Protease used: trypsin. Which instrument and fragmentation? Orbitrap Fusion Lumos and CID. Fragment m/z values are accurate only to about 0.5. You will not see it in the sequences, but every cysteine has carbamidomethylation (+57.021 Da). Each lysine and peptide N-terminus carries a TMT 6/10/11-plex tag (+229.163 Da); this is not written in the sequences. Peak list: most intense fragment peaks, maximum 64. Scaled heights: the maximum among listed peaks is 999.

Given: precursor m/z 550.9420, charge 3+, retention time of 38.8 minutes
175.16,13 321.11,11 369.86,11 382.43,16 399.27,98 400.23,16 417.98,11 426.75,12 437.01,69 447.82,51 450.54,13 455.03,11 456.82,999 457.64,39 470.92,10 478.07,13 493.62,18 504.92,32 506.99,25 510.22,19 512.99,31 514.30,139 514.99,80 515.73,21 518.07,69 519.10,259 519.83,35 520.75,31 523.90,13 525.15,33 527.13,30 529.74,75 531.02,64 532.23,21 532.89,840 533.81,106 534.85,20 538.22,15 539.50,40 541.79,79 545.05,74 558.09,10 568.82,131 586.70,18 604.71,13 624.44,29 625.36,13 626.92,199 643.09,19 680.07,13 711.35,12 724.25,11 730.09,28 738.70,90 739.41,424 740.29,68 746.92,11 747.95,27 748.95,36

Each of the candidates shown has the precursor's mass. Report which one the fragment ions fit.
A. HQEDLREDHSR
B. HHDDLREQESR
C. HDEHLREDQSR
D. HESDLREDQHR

A; HQEDLREDHSR. Totals of matched b and y ions: 13 for A, 4 for B, 6 for C and 4 for D.

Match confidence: very high
Peak annotations:
| m/z | ion |
|---|---|
| 399.27 | y3 +HSR |
| 514.30 | y4 +D |
| 456.82 | y7^2 +LRE |
| 624.44 | b3 +HQE |
| 739.41 | b4 +D |
| 504.92 | b6^2 +LR |
| 626.92 | b8^2 +ED |
| 738.70 | b10^2 +HS |
| 400.23 | y3 13C |
| 625.36 | b3 13C |
| 740.29 | b4 13C |